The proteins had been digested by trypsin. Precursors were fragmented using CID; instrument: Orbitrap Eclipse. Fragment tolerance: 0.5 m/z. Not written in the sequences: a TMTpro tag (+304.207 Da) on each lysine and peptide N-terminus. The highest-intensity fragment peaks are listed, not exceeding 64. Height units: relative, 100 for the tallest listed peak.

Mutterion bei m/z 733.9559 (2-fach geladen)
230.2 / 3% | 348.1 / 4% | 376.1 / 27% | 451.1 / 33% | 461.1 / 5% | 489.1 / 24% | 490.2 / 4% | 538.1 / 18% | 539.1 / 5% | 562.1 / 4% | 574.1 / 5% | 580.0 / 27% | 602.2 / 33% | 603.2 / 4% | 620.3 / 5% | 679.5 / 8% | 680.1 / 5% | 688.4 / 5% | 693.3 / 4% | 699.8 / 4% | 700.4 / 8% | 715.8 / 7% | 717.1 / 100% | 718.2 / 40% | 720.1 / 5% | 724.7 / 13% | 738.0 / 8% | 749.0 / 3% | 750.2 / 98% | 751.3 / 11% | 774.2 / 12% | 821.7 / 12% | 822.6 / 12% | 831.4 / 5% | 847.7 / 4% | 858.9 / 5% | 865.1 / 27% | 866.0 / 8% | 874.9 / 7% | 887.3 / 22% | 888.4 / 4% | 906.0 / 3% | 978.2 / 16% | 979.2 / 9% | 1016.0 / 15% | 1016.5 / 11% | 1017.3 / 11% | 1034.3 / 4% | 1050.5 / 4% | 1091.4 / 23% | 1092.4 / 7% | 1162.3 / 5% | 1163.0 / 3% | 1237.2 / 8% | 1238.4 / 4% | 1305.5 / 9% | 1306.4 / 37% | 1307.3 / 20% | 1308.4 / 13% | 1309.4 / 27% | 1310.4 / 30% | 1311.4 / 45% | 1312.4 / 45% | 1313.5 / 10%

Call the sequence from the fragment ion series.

Precursor neutral mass is 1465.897 Da (m/z 733.9559, charge state 2+).

y series, read from the C-terminus, beginning at water plus a proton (19.018):
y1 451.1: +432.1 = K(+304.21)
y2 580.0: +128.9 = E
y3 693.3: +113.3 = L/I
y4 750.2: +56.9 = G
y6 978.2: +228.0 = tentatively D + L/I, or E + V, or M + P, or N + N, order unknown
y7 1091.4: +113.2 = L/I
Gap from the last y ion to MH+: 375.5 = A with the terminal +304.21

Take a proton (1.007) as the start and read the b series from the N-terminus:
b1 376.1: +375.1 = A with the terminal +304.21
b2 489.1: +113.0 = L/I
b3 602.2: +113.1 = L/I
b4 717.1: +114.9 = D
b5 774.2: +57.1 = G
b6 887.3: +113.1 = L/I
Subtracting water and the last b ion from MH+: 561.6 = tentatively E + K(+304.21), order unknown

The peptide in the match is ALLDGIEK, at 1465.900 Da by calculation. The masses do not tell L from I, so that choice is not read from the ladders.

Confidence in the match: 0.99
Fragment matches:
348.1: a1
376.1: b1
451.1: y1
461.1: a2
489.1: b2
490.2: b2 13C
562.1: y2-H2O
574.1: a3
580.0: y2
602.2: b3
603.2: b3 13C
693.3: y3
717.1: b4
718.2: b4 13C
724.7: p-H2O²⁺
750.2: y4
751.3: y4 13C
774.2: b5
887.3: b6
888.4: b6 13C
978.2: y6
979.2: y6 13C
1091.4: y7
1092.4: y7 13C